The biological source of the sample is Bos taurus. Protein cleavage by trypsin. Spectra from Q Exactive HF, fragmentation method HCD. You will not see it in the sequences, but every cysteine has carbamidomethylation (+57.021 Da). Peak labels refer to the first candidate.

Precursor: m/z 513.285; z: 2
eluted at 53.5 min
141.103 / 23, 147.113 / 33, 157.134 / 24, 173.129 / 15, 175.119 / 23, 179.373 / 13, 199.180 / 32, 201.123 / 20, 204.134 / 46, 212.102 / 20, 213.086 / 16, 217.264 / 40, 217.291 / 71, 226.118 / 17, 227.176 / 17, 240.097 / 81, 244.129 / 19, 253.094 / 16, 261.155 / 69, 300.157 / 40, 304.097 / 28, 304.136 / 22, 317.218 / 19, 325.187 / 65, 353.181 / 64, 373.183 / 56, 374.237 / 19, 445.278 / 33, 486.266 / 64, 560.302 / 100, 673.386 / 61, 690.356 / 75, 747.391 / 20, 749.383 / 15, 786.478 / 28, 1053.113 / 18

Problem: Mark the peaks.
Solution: 147.11 = y1 +K | 261.16 = y2 +N | 374.24 = y3 +I | 445.28 = y4 +A | 560.30 = y5 +D | 673.39 = y6 +I | 786.48 = y7 +I | 240.10 = b2 +[-17.0265]-QQ | 353.18 = b3 +I | 244.13 = y2-NH3 | 747.39 = b7-H2O | 212.10 = a2 | 325.19 = a3 | 199.18 = internal II-CO | 227.18 = internal II | 300.16 = internal IDA

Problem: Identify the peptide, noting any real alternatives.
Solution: [-17.0265]-QQIIDAINK
How sure: very high
Next best: n/a

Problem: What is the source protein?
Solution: Collagen alpha-3(VI) chain (COL6A3, E1BB91), residues 1699 to 1707.

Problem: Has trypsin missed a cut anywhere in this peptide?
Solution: The peptide contains none.

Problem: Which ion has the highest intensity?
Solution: The ion at m/z 560.302 is y5, corresponding to the last 5 residues (DAINK), charge 1+.